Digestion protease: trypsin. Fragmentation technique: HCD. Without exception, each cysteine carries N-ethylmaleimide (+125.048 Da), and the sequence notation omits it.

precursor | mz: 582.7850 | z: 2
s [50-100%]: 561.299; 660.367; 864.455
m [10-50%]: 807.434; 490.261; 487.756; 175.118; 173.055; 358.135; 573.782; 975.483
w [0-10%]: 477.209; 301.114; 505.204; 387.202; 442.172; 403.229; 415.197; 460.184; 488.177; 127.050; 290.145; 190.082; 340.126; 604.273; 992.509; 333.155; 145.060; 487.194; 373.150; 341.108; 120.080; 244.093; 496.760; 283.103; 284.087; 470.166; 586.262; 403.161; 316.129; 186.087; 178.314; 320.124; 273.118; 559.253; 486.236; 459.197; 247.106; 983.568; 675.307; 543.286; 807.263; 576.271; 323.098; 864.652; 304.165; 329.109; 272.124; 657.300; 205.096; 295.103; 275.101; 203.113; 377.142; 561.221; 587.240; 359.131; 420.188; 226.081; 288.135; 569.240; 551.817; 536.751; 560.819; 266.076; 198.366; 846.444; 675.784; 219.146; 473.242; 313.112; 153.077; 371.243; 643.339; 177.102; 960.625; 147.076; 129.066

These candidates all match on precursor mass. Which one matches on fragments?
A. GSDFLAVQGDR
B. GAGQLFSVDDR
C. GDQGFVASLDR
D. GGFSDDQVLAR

GDQGFVASLDR, listed as C.

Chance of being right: 99%
Peak identities: immonium F 120.08 | a2 145.06 | b2 173.06 | y1 175.12 | int. GF-28 177.10 | int. QG 186.09 | int. GF 205.10 | int. DQ 244.09 | a3 273.12 | b3-18 283.10 | b3-17 284.09 | y2 290.15 | b3 301.11 | int. GFV 304.17 | int. QGF 333.16 | b4-18 340.13 | b4-17 341.11 | b4 358.14 | y3 403.23 | a5 477.21 | b5-18 487.19 | y9-18^2 487.76 | b5-17 488.18 | y4 490.26 | y9^2 496.76 | b5 505.20 | y5-18 543.29 | y5 561.30 | prec-18^2 573.78 | b6-18 586.26 | b6-17 587.24 | b6 604.27 | y6-17 643.34 | b7-18 657.30 | y6 660.37 | b7 675.31 | y7 807.43 | y8-18 846.44 | y8 864.46 | y9-17 975.48 | y9 992.51